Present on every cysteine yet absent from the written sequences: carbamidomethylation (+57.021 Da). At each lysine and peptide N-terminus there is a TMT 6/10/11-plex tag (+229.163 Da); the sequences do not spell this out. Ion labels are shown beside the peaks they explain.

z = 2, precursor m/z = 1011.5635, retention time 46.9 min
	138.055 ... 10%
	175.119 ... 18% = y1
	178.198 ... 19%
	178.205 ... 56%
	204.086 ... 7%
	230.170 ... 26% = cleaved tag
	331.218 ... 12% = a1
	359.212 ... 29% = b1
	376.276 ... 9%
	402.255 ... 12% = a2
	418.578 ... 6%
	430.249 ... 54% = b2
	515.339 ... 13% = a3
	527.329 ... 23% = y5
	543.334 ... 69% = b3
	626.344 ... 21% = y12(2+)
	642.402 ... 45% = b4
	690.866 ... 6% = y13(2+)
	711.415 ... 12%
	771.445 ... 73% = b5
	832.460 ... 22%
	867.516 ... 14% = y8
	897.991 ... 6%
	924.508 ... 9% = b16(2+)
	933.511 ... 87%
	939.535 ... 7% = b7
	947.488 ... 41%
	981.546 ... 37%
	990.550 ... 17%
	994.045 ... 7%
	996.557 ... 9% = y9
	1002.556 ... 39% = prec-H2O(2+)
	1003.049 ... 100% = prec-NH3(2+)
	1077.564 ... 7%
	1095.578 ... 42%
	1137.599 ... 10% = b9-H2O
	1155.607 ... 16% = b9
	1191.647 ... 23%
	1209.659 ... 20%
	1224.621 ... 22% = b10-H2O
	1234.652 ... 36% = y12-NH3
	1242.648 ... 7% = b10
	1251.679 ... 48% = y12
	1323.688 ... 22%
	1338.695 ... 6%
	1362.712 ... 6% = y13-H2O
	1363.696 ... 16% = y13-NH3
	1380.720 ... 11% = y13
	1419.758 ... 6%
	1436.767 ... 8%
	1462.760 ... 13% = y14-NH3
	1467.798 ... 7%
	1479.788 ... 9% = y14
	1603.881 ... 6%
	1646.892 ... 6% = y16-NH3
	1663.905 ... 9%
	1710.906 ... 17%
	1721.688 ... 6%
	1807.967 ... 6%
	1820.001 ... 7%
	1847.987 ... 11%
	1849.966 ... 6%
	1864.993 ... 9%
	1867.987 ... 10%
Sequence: EALVEPASESPRPALAR
Probability: 99%
PTMs: only the fixed ones; Elemental formula: C85[13C]4H149N24[15N]O28; Intensity explained: 58%; Backbone bonds with an ion: 11 of 16; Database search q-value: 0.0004; Source protein: Na(+)/H(+) exchange regulatory cofactor NHE-RF1 (Nherf1, P70441); Residues: 266-282; Protein's organism: Mus musculus; Observed mass: 2021.112 Da; Stretches of unproven order: P6-A7, P11-R12, P13-A16

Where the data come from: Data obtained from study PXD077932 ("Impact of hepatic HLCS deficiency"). Organism of origin: Mus musculus. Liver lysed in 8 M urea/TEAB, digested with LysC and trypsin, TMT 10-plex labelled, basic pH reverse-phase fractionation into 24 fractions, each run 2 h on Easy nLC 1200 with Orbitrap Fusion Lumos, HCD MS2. Experimental condition: run type: fraction series; material: liver; genotype: Hlcs floxed; time: 24 h fasted; tmt mix: eGFP-injected control and iCre-injected Hlcs liver knockout; fraction: 21. The protease here was trypsin. The instrument in this experiment was Orbitrap Fusion Lumos; ions were fragmented by HCD.